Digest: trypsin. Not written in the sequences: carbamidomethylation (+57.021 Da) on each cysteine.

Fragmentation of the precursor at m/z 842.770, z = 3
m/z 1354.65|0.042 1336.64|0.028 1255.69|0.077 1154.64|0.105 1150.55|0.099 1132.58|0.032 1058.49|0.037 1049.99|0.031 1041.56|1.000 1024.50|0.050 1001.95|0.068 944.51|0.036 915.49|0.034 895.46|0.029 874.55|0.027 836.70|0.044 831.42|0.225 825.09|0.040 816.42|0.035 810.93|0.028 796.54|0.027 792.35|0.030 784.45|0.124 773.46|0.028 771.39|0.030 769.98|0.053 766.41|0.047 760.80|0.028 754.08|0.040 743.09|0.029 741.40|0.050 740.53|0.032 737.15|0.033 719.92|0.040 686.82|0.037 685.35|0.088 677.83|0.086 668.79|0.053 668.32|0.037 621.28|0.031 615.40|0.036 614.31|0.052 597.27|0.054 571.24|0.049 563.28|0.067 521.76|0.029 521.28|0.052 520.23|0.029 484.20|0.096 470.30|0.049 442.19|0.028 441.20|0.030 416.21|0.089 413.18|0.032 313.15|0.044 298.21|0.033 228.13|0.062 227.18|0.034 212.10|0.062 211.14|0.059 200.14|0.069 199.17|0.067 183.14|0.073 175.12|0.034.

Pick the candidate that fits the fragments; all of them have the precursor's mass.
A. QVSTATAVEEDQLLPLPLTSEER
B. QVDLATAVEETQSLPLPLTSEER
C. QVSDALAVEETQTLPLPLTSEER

C; QVSDALAVEETQTLPLPLTSEER. Matches among the b and y ions: 10 for A, 10 for B and 13 for C.

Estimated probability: 0.99
Matched peaks: y1 (175.12) | a2 (200.14) | b2 (228.13) | y7++ (416.21) | b5-NH3 (484.20) | y4 (520.23) | y9++ (521.28) | b6 (614.31) | y5 (621.28) | b7-NH3 (668.32) | b7 (685.35) | b8-H2O (766.41) | y7 (831.42) | y8 (944.51) | b10-H2O (1024.50) | y9 (1041.56) | y10 (1154.64) | y11 (1255.69) | b13-H2O (1354.65)